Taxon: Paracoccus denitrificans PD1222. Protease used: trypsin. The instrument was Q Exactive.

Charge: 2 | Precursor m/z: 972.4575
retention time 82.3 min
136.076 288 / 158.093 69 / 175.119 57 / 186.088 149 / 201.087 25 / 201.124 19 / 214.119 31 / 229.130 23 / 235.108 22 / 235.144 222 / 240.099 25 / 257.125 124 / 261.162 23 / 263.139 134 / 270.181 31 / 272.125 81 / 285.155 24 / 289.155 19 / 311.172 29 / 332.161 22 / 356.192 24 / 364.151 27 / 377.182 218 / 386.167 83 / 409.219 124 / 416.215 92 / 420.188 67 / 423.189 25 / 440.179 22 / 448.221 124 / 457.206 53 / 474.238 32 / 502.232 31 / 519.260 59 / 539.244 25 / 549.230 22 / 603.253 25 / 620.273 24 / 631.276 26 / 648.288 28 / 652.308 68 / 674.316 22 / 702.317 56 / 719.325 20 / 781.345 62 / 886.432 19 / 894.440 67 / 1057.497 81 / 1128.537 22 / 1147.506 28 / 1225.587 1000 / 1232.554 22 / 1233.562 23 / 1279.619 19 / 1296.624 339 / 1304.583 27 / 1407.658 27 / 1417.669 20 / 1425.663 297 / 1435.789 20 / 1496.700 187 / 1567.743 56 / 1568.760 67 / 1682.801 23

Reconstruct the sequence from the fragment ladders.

Neutral precursor mass: 1942.900 Da, from m/z 972.4575 at charge 2+.

y series from the C-terminal end, starting value H2O + H+ (19.018):
y1 175.119: +156.101 = R
y3 409.219: +234.100 = maybe A + Y, or F + S, or H + P; order not shown
y5 652.308: +243.089 = maybe D + Q, or E + N, or G + W; order not shown
y6 781.345: +129.037 = E
y7 894.440: +113.095 = L/I
y8 1057.497: +163.057 = Y
y9 1128.537: +71.040 = A
y10 1225.587: +97.050 = P
y11 1296.624: +71.037 = A
y12 1425.663: +129.039 = E
y13 1496.700: +71.037 = A
y14 1567.743: +71.043 = A
Going from the last y ion to the whole peptide (MH+): 376.16 = residues not identified by this step

b ions: N-terminus first, starting mass one proton (1.007):
b2 263.139: +262.132 = maybe V + Y; order not shown
b3 377.182: +114.043 = N
b4 448.221: +71.039 = A
b5 519.260: +71.039 = A
b7 719.325: +200.065 = maybe A + E; order not shown

Partial sequence: (262.132 Da)NAAEAPAYLE(243.089 Da)(234.100 Da)R. I and L are not distinguished.

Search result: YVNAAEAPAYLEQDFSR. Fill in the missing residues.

The gap of 262.132 is YV, calculated 262.132.
The gap of 243.089 is QD, calculated 243.086.
The gap of 234.100 is FS, calculated 234.100.
Its calculated mass is 1942.906 Da, and the precursor gives 1942.900.

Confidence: 99%
Assignments:
imm Y	136.076
y1-17	158.093
y1	175.119
int(NA)	186.088
int(AE)	201.087
int(VN)	214.119
int(AY)	235.108
a2	235.144
int(NAA)	257.125
b2	263.139
int(AAE)	272.125
int(VNA)	285.155
int(PAY)	332.161
int(VNAA)	356.192
b3	377.182
int(NAAE)	386.167
y3	409.219
b4	448.221
b5-17	502.232
b5	519.260
b6-17	631.276
y5	652.308
b7-17	702.317
b7	719.325
y6	781.345
y7	894.440
y8	1057.497
y9	1128.537
y10	1225.587
y11	1296.624
y12-18	1407.658
y12	1425.663
y13	1496.700
y14	1567.743